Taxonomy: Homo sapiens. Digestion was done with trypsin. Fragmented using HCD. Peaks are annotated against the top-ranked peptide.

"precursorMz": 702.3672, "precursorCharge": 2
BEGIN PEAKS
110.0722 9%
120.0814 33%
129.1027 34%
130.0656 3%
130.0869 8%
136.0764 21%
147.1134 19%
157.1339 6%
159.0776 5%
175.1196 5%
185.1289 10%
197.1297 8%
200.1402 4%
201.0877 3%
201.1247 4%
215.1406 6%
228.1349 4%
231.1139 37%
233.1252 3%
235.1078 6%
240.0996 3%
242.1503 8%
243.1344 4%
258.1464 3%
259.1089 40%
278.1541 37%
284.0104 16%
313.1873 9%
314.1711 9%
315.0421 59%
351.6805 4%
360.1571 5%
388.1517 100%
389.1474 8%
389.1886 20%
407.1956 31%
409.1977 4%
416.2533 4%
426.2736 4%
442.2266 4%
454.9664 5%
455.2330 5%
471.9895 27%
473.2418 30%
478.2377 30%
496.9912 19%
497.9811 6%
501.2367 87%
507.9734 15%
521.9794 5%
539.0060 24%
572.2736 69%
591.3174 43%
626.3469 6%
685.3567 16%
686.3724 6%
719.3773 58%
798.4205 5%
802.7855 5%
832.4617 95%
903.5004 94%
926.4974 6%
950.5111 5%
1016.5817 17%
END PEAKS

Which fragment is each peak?
388.1517 b3
832.4617 y7
903.5004 y8
501.2367 b4
572.2736 b5
719.3773 y6
591.3174 y5
259.1089 b2
278.1541 y2
231.1139 a2
129.1027 y1-H2O
120.0814 immonium F
407.1956 y3
478.2377 y4
473.2418 a4
389.1886 y3-H2O
147.1134 y1
1016.5817 y9
685.3567 b6
185.1289 internal LA
313.1873 internal ALQ
314.1711 internal ELA
242.1503 internal LQ
130.0869 y1-NH3
157.1339 internal LA-CO
215.1406 internal EL-CO
926.4974 b8
360.1571 a3
426.2736 internal LALQ
243.1344 internal EL
351.6805 y6-NH3^2
201.0877 internal AE

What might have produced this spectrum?
* [Gln->pyro-Glu]-QFELALQLAEMK, 0.99

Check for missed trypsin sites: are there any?
No, none.

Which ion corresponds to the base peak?
The signal at m/z 388.1517 corresponds to b3, namely the first 3 residues (QFE), charge 1+.

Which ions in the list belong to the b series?
b2, b3, b4, b5, b6 and b8.

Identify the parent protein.
Vam6/Vps39-like protein (VPS39, Q96JC1), residues 323 to 334.